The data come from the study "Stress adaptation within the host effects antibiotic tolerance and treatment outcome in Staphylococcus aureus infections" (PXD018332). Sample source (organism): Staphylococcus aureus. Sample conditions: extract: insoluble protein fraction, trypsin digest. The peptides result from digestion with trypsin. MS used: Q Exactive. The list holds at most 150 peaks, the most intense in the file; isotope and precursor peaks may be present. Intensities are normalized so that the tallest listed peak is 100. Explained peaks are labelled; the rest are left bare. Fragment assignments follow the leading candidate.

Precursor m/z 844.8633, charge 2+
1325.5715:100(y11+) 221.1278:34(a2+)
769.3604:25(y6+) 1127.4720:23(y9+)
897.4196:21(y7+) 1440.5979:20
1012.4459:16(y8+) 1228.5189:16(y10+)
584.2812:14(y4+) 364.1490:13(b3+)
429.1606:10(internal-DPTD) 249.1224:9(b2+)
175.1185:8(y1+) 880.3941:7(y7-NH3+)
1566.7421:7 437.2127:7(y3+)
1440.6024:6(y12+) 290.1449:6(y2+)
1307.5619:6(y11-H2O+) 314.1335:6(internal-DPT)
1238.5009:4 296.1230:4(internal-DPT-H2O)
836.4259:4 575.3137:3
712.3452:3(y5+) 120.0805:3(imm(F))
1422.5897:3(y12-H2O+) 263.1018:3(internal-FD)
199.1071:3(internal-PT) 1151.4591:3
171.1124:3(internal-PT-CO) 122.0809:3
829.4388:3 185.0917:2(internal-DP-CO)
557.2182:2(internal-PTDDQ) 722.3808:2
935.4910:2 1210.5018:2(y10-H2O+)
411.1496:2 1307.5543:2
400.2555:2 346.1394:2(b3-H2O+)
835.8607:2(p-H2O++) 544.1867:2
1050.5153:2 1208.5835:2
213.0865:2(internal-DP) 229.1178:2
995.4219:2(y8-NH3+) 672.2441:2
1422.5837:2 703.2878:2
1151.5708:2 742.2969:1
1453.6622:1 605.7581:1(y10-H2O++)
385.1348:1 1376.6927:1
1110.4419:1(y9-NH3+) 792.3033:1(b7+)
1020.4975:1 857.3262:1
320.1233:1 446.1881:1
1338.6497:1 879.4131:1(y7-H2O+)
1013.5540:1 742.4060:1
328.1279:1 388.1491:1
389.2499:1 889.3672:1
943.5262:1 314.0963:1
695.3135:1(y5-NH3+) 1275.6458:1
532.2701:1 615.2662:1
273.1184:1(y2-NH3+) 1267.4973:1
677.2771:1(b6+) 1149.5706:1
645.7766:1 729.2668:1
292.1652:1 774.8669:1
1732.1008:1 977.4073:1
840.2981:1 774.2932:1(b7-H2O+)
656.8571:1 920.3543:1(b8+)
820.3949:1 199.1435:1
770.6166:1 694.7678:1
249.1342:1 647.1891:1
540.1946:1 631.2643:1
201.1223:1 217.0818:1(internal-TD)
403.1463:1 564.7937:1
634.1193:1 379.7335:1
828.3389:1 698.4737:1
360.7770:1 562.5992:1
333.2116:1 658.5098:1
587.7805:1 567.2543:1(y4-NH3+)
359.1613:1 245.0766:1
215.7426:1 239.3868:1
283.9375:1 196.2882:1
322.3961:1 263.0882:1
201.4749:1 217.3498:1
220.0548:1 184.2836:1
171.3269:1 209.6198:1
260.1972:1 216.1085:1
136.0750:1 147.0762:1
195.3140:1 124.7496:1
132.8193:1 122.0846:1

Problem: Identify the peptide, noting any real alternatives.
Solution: TFDPTDDQGQFFDR, very strong

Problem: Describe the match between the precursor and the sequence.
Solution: The theoretical m/z is 844.8630, which gives an error of +0.4 ppm.

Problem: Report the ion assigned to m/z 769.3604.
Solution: At m/z 769.3604: y6+, corresponding to the last 6 residues (GQFFDR), charge 1+.

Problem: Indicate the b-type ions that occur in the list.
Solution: b2, b3, b6, b7 and b8.

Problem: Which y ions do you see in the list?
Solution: y1, y2, y3, y4, y5, y6, y7, y8, y9, y10, y11 and y12.